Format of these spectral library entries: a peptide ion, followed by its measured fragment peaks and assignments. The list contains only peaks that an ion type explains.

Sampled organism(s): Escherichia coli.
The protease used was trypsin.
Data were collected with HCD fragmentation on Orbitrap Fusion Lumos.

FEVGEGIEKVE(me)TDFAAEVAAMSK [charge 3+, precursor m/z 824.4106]
201.124 / 13 = EV-CO internal
229.119 / 11 = EV internal
234.145 / 21 = y2
249.124 / 49 = a2
277.119 / 100 = b2
365.186 / 15 = y3
376.188 / 24 = b3
436.224 / 38 = y4
507.262 / 29 = y5
562.253 / 11 = b5
606.330 / 28 = y6
616.316 / 15 = b11++
724.355 / 22 = b13++
732.361 / 15 = b7
735.374 / 30 = y7
797.889 / 24 = b14++
806.411 / 89 = y8
818.405 / 32 = prec-H2O+++
833.407 / 21 = b15++
877.448 / 57 = y9
933.446 / 13 = b17++
955.487 / 35 = y18++
955.987 / 46 = y18++ iso1
1018.497 / 13 = b19++
1020.007 / 19 = y19++
1024.517 / 24 = y10
1048.518 / 58 = y20++
1054.023 / 12 = b20++
1088.564 / 11 = b10
1098.053 / 79 = y21++
1139.546 / 15 = y11
1231.625 / 12 = b11
1240.595 / 19 = y12
1241.595 / 23 = y12 iso1
1383.648 / 21 = y13
1447.699 / 14 = b13
Posterior probability: 90%